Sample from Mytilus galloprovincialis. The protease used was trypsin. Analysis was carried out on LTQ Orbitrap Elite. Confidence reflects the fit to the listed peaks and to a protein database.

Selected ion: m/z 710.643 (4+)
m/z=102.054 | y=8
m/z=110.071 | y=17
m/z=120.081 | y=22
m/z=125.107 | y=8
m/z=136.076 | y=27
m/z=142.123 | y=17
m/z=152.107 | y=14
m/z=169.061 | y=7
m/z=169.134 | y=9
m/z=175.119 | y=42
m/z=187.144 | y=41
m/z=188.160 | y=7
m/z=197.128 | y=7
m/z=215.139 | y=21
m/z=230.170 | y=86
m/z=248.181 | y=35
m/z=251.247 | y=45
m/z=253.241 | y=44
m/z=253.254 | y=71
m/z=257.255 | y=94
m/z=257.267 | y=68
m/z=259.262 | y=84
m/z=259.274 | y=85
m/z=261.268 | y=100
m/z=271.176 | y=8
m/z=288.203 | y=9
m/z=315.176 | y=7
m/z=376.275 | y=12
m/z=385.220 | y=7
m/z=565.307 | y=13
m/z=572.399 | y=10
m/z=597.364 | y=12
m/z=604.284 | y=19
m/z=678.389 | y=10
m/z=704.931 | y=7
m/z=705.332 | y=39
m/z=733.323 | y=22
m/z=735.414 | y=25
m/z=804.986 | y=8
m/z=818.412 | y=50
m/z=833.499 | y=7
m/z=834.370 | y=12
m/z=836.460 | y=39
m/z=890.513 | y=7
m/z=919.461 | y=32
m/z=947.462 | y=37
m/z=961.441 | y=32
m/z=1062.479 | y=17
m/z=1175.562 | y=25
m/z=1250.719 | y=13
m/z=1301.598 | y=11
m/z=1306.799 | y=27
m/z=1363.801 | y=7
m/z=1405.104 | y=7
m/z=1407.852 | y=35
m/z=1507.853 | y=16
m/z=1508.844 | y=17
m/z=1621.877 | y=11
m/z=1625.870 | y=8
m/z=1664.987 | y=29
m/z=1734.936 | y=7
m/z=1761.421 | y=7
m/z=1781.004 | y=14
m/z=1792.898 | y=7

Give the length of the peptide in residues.
Number of residues: 23.

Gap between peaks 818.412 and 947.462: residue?
Gap 129.050: glutamate (E), residue mass 129.043.

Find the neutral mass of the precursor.
It comes to 2838.543 Da, via (m/z − 1.00728) × 4.

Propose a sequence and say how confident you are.
LTGQRFDELDGSLTLK(tmt)TGLYNLR - very strong

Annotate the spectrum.
175.119: y(1) | 288.203: y(2) | 565.307: y(4) | 678.389: y(5) | 735.414: y(6) | 836.460: y(7) | 597.364: y(8) 2+ | 1306.799: y(9) | 1407.852: y(10) | 1664.987: y(13) | 890.513: y(14) 2+ | 215.139: b(2) | 818.412: b(7) | 947.462: b(8) | 1175.562: b(10) | 271.176: y(2)-NH3 | 385.220: y(3)-NH3 | 197.128: b(2)-H2O | 1301.598: b(12)-H2O | 187.144: a(2) | 919.461: a(8) | 572.399: internal TLK(tmt) | 102.054: immonium E | 120.081: immonium F | 136.076: immonium Y | 230.170: cleaved tag

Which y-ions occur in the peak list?
y1, y2, y4, y5, y6, y7, y8, y9, y10, y13 and y14.

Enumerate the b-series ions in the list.
b2, b7, b8 and b10.